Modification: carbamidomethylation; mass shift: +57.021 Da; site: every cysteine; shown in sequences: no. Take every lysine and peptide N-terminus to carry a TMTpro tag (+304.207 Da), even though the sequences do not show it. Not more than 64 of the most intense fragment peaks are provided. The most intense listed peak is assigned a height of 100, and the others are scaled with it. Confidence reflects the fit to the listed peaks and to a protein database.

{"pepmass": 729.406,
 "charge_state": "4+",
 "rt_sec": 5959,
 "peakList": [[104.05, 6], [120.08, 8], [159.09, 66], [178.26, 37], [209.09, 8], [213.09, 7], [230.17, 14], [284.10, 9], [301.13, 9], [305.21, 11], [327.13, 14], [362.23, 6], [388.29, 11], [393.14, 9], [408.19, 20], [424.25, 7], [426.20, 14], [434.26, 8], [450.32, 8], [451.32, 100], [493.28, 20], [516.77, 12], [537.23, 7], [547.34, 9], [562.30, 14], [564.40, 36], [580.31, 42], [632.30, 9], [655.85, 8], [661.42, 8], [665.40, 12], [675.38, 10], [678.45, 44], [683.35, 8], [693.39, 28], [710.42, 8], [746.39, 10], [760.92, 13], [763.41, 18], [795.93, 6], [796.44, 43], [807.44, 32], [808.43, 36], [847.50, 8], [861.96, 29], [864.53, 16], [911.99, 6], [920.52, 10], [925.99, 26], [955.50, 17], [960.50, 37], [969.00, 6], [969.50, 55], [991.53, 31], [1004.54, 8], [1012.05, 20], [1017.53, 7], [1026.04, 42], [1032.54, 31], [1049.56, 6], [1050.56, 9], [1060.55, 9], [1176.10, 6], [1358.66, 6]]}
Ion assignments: 104.05 is imm. M; 159.09 is imm. W; 301.13 is internal WN; 305.21 is whole tag; 424.25 is y4-NH3^2; 434.26 is b1; 451.32 is y1; 547.34 is b2; 564.40 is y2; 655.85 is b8^2; 661.42 is y3-NH3; 678.45 is y3; 760.92 is b10^2; 763.41 is b4; 796.44 is b11^2; 847.50 is y4-NH3; 861.96 is b12^2; 864.53 is y4; 925.99 is b13^2; 960.50 is b14-H2O^2; 969.50 is b14^2; 991.53 is b6; 1017.53 is b15-NH3^2; 1026.04 is b15^2; 1176.10 is b17^2
Top candidate: ELTDLDYRPIAMQSLWNIK
Confidence: firm, 99%
Formula: C120[13C]14H214N28[15N]4O37S | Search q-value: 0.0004 | Protein: Phosphatidylinositol 3,4,5-trisphosphate 5-phosphatase 2 (Inppl1, Q6P549) | Taxon: Mus musculus | Observed mass: 2913.595 Da

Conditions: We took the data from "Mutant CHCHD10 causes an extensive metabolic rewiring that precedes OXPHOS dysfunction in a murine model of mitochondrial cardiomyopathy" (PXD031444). Species sampled: Mus musculus. Experimental condition: material: heart. Digest: trypsin. Acquired on Orbitrap Fusion Lumos with HCD.